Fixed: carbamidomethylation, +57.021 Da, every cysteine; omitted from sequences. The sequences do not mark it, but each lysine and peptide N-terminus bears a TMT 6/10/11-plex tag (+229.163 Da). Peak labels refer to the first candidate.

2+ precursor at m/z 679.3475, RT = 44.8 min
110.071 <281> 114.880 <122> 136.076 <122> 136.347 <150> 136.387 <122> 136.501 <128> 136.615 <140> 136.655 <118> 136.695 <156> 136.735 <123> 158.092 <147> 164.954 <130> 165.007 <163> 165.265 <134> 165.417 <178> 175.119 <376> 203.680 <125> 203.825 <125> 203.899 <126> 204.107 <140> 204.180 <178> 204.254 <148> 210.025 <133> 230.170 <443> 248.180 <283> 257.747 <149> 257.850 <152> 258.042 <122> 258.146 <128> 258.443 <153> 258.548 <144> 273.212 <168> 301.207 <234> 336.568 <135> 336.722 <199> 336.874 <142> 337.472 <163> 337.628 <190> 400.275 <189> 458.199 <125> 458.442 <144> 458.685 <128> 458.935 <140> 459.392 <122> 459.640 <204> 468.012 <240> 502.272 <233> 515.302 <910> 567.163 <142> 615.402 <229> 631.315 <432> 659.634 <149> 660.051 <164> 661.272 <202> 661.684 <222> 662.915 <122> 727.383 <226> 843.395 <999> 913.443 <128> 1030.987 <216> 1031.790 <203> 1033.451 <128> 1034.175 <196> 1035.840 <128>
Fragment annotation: 175.119: y1 +R, 502.272: y5, 631.315: y6 +E, 843.395: y8 +PD, 301.207: b1 +A, 400.275: b2 +V, 515.302: b3 +D, 727.383: b5 +PD, 913.443: b7 +EG, 158.092: y1-NH3, 273.212: a1, 230.170: tag ion
Best hit: AVDPDEGVNGR
Chance of being right: 0.99
Modifications: only the fixed ones | Molecular formula: C53[13C]4H93N16[15N]O21 | Mass error: -2.4 ppm | Explained intensity: 35% | Backbone bonds with an ion: 7 of 10 | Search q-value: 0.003 | Precursor neutral mass: 1356.680 Da

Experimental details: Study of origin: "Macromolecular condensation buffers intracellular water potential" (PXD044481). The sample material stems from Mus musculus. Sample conditions: material: primary lung fibroblasts; tmt channels: control, hypoosmotic, hyperosmotic, low temperature, high temperature (duplicates) mixed in one run. enzyme=trypsin. The instrument in this experiment was Q Exactive; ions were fragmented by HCD.